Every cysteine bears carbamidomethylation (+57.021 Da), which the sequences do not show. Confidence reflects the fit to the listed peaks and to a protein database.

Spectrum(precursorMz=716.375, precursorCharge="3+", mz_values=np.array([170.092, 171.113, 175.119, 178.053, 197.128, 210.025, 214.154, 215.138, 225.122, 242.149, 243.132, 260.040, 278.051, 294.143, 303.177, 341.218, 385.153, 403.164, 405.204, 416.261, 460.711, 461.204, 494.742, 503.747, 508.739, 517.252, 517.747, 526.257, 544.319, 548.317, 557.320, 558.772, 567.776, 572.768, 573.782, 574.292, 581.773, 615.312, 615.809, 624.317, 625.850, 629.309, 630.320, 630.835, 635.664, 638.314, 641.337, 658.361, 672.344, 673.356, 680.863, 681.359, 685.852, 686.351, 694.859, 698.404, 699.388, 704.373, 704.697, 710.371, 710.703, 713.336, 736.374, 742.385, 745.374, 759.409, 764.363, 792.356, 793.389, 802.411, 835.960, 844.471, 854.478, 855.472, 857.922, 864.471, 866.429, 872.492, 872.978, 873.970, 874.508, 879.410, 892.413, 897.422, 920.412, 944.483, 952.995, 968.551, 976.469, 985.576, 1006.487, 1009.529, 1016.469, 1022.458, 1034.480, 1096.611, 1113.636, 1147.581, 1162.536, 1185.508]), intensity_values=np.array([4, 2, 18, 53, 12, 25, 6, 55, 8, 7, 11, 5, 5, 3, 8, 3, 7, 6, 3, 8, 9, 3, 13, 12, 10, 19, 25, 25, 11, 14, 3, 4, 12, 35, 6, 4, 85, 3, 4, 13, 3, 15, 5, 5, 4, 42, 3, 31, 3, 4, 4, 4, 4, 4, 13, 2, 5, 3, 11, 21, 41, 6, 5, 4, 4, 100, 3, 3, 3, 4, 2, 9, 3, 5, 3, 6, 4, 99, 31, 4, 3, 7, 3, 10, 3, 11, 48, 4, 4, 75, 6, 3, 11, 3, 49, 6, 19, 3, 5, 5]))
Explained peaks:
175.12 y1 +R
303.18 y2 +Q
416.26 y3 +L
544.32 y4 +Q
658.36 y5 +N
759.41 y6 +T
872.49 y7 +L
985.58 y8 +L
1113.64 y9 +Q
557.32 y9++
625.85 y10++ +H
844.47 y14++
872.98 y15++ +G
953.00 y16++ +C
635.66 y16+++
1009.53 y17++ +L
673.36 y17+++
243.13 b2 +EL
403.16 b3 +C
713.34 b6 +GPR
897.42 b8 +PS
1034.48 b9 +H
517.75 b9++
1162.54 b10 +Q
581.77 b10++
638.31 b11++ +L
694.86 b12++ +L
745.37 b13++ +T
866.43 b15++ +NQ
641.34 y5-NH3
742.39 y6-NH3
854.48 y7-H2O
855.47 y7-NH3
968.55 y8-NH3
1096.61 y9-NH3
548.32 y9-H2O++
835.96 y14-NH3++
864.47 y15-NH3++
944.48 y16-NH3++
225.12 b2-H2O
385.15 b3-H2O
879.41 b8-H2O
1016.47 b9-H2O
508.74 b9-H2O++
572.77 b10-H2O++
629.31 b11-H2O++
685.85 b12-H2O++
686.35 b12-NH3++
736.37 b13-H2O++
857.92 b15-NH3++
215.14 a2
1006.49 a9
710.37 parent-H2O+++
710.70 parent-NH3+++
214.15 int QL-CO
242.15 int QL
First choice: ELCGPRPSHQLLTNQLQR (confidence 99%)
Modified residues: only the fixed ones; Matched intensity: 76%; Cleavages seen: 15 of 17; Species: Mus musculus; Precursor neutral mass: 2146.103 Da; Order not fixed by the main ion series: P5-R6, P7-S8

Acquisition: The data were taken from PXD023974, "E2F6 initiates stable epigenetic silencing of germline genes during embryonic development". The sample analysed here came from Mus musculus. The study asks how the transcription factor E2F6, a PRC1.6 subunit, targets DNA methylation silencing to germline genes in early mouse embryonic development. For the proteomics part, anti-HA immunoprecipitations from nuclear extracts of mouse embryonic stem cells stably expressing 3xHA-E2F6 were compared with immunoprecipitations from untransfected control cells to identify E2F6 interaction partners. Experimental condition: strain: E14TG2a embryonic stem cells; material: nuclear extract; genotype: 3xHA-E2F6 expressing; treatment: anti-HA immunoprecipitation. Source instrument: Q Exactive Plus.